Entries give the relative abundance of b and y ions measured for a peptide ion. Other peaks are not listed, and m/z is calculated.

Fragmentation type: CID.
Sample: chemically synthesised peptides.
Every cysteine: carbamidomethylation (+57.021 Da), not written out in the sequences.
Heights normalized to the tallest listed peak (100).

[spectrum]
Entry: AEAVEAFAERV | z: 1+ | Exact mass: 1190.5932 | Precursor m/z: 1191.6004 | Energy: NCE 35
371.1925: 1 <b4>, 403.2299: 1 <y3>, 474.2671: 1 <y4>
500.2351: 2 <b5>, 571.2722: 3 <b6>, 621.3355: 3 <y5>
692.3726: 52 <y6>, 718.3406: 4 <b7>, 789.3777: 4 <b8>
821.4152: 3 <y7>, 918.4203: 3 <b9>, 920.4836: 2 <y8>
991.5208: 100 <y9>, 1074.5215: 28 <b10>, 1120.5634: 2 <y10>

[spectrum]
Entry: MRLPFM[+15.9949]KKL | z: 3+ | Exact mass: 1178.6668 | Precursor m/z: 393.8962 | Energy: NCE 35
132.1019: 25 <y1>, 144.5781: 1 <b2^2>, 201.1201: 5 <b3^2>
249.6465: 61 <b4^2>, 260.1969: 32 <y2>, 268.1673: 6 <y4^2>
288.1489: 35 <b2>, 323.1807: 14 <b5^2>, 388.2918: 53 <y3>
396.6984: 1 <b6^2>, 401.2329: 59 <b3>, 446.7699: 18 <y7^2>
460.7459: 7 <b7^2>, 498.2857: 5 <b4>, 524.7933: 100 <b8^2>
524.8204: 100 <y8^2>, 535.3272: 59 <y4>, 645.3541: 18 <b5>
682.3956: 8 <y5>, 779.4484: 2 <y6>, 792.3895: 11 <b6>
920.4845: 15 <b7>

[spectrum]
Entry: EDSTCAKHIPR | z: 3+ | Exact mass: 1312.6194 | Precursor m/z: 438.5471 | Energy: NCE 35
136.5895: 1 <y2^2>, 325.7085: 4 <y5^2>, 332.1089: 1 <b3>
385.2558: 23 <y3>, 433.1565: 100 <b4>, 441.2423: 30 <y7^2>
465.1927: 2 <b8^2>, 521.7347: 1 <b9^2>, 522.3147: 20 <y4>
535.2822: 21 <y9^2>, 570.2611: 1 <b10^2>, 592.7957: 4 <y10^2>
593.1872: 4 <b5>, 650.4097: 2 <y5>, 664.2243: 1 <b6>
721.4468: 1 <y6>, 792.3193: 1 <b7>, 881.4774: 1 <y7>
929.3782: 1 <b8>

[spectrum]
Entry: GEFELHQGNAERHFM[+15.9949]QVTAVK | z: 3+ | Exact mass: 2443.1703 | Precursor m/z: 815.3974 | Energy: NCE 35
246.1812: 2 <y2>, 259.1708: 1 <y5^2>, 317.2183: 2 <y3>
323.2001: 1 <y6^2>, 334.1397: 5 <b3>, 357.1663: 1 <b6^2>
418.2660: 5 <y4>, 421.1956: 1 <b7^2>, 463.1823: 7 <b4>
470.2520: 4 <y8^2>, 506.7278: 2 <b9^2>, 517.3344: 3 <y5>
542.2463: 2 <b10^2>, 576.2664: 5 <b5>, 616.8320: 9 <y10^2>
645.3930: 4 <y6>, 681.3533: 4 <y11^2>, 684.8182: 10 <b12^2>
713.3253: 25 <b6>, 753.3477: 80 <b13^2>, 773.8934: 5 <y13^2>
792.4284: 5 <y7>, 802.4041: 45 <y14^2>, 826.8818: 8 <b14^2>
841.3839: 19 <b7>, 866.4334: 43 <y15^2>, 898.4053: 3 <b8>
900.3995: 6 <b15^2>, 934.9628: 100 <y16^2>, 939.4968: 4 <y8>
964.4288: 9 <b16^2>, 991.5049: 46 <y17^2>, 1012.4483: 7 <b9>
1013.9631: 11 <b17^2>, 1056.0261: 22 <y18^2>, 1064.4869: 10 <b18^2>
1076.5558: 9 <y9>, 1083.4854: 5 <b10>, 1100.0055: 36 <b19^2>
1129.5604: 5 <y19^2>, 1149.5397: 47 <b20^2>, 1212.5280: 6 <b11>
1232.6569: 1 <y10>, 1368.6292: 1 <b12>, 1432.7366: 1 <y12>
1505.6880: 1 <b13>, 1603.8009: 1 <y14>, 1652.7565: 1 <b14>

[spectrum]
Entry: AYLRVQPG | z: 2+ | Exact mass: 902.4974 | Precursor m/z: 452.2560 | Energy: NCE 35
173.0921: 51 <y2>, 235.1077: 6 <b2>, 252.6501: 1 <b4^2>
301.1506: 2 <y3>, 302.1843: 1 <b5^2>, 335.2057: 1 <y6^2>
348.1918: 2 <b3>, 366.2136: 5 <b6^2>, 400.2191: 1 <y4>
414.7400: 4 <b7^2>, 416.7374: 1 <y7^2>, 504.2929: 2 <b4>
556.3202: 3 <y5>, 603.3613: 4 <b5>, 669.4042: 13 <y6>
731.4199: 100 <b6>, 832.4676: 1 <y7>